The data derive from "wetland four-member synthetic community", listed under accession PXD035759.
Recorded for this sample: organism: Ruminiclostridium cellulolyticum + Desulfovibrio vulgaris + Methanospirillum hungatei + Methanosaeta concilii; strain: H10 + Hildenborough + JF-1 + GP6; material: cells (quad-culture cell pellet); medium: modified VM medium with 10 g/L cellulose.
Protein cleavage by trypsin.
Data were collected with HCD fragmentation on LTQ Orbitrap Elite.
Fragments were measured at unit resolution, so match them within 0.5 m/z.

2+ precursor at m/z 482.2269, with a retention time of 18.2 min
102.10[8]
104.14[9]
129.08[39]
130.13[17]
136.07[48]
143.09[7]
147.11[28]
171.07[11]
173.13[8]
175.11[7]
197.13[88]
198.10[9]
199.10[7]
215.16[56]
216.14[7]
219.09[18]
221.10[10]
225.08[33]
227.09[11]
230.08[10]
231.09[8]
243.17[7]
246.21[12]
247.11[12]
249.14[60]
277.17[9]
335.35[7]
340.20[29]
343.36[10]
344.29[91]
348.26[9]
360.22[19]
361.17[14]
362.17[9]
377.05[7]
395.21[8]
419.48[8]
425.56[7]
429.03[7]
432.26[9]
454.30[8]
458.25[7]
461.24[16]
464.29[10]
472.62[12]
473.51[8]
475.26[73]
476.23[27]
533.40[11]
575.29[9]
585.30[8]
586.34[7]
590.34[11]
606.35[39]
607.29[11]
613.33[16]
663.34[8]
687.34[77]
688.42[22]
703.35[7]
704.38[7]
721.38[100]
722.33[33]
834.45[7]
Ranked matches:
#1 ELDMDNVK (99%)
Modified residues: none
Molecular formula: C39H66N10O16S
Theoretical neutral mass: 962.4379 Da
Explained intensity: 43%
Bonds covered: 7 of 7
Residues the ladder does not order: none
Marked peaks:
102.10	a_1
104.14	imm(M)
129.08	y_1-H2O
147.11	y_1
215.16	a_2
225.08	b_2-H2O
243.17	b_2
246.21	y_2
340.20	b_3-H2O
360.22	y_3
458.25	y_4-NH3
461.24	a_4
475.26	y_4
476.23	y_4 isotope
606.35	y_5
607.29	y_5 isotope
703.35	y_6-H2O
704.38	y_6-NH3
721.38	y_6
722.33	y_6 isotope
834.45	y_7